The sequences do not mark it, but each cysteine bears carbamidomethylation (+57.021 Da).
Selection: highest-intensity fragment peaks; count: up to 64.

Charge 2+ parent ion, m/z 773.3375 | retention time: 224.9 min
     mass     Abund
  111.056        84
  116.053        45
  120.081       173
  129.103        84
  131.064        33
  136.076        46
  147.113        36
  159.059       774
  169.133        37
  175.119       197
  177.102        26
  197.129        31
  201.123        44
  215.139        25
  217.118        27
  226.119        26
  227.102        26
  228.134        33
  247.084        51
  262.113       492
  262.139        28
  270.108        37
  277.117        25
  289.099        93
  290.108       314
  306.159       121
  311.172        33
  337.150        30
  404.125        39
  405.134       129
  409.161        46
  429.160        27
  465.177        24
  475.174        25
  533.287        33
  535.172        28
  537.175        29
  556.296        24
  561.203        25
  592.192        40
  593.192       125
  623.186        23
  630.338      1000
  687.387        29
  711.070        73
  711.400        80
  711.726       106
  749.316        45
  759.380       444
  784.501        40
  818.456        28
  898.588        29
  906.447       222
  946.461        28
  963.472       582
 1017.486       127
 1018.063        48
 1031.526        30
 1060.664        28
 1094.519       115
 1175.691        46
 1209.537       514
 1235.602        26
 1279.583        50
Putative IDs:
1. [Acetyl]-M[Oxidation]FDMGFEPQVMR | 90%
PTMs: acetylation on the N-terminus and oxidation on M1
Elemental formula: C67H100N16O20S3
Explained intensity: 49%
Cleavages seen: 9 of 11
From protein: Probable ATP-dependent RNA helicase DDX46 (DDX46, Q7L014)
Residues: 534-545
Protein's organism: Homo sapiens
Order not fixed by the main ion series: M1-F2, Q9-V10
Annotated peaks:
120.081	immonium F
175.119	y1
226.119	int. PQ
227.102	int. EP
228.134	int. QV
277.117	int. FE
306.159	y2
465.177	int. MGFE
533.287	y4
630.338	y5
759.380	y6
906.447	y7
963.472	y8
1094.519	y9
1209.537	y10

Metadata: Sample source (organism): Homo sapiens. Experimental condition: strain: LoVo. Proteins were subjected to digestion with trypsin. These are HCD spectra.